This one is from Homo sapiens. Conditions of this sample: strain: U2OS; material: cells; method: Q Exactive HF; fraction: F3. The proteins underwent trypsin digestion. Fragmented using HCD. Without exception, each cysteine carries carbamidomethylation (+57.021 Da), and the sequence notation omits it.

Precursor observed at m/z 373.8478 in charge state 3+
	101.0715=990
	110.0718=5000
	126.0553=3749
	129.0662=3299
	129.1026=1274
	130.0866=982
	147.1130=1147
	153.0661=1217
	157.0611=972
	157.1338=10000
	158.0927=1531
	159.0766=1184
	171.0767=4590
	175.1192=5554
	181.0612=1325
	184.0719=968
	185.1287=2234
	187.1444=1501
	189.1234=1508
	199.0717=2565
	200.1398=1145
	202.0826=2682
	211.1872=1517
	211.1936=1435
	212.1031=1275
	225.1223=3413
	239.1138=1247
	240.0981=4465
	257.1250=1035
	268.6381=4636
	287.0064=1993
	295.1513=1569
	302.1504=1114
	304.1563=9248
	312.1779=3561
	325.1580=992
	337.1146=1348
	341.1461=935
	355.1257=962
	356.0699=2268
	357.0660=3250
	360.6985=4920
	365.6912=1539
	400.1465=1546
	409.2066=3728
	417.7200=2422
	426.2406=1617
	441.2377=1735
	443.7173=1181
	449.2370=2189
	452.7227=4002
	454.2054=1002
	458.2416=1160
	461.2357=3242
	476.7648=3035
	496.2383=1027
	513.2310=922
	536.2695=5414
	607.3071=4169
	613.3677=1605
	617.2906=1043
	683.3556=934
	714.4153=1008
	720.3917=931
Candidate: [-17.0265]-QSSNLASHHR (99%)
Modified residues: cyclisation to pyroglutamate on the N-terminus
Error: -0.1 ppm
Intensity explained: 63%
Protein: Zinc finger protein 160 (ZNF160, Q9HCG1)
Residues: 800-809
Taxon: Homo sapiens
Measured neutral mass: 1118.522 Da
Fragment annotation: 101.0715 [immonium Q]; 110.0718 [immonium H]; 157.1338 [internal-LA-CO]; 158.0927 [y1-NH3]; 159.0766 [internal-AS]; 171.0767 [a2]; 175.1192 [y1]; 181.0612 [b2-H2O]; 184.0719 [internal-SN-H2O]; 185.1287 [internal-LA]; 199.0717 [b2]; 202.0826 [internal-SN]; 225.1223 [y3++]; 268.6381 [y4++]; 295.1513 [y2-NH3]; 304.1563 [y5++]; 312.1779 [y2]; 360.6985 [y6++]; 400.1465 [b4]; 409.2066 [y7-NH3++]; 417.7200 [y7++]; 449.2370 [y3]; 452.7227 [y8-NH3++]; 461.2357 [y8++]; 496.2383 [y9-NH3++]; 513.2310 [b5]; 536.2695 [y4]; 607.3071 [y5]; 720.3917 [y6]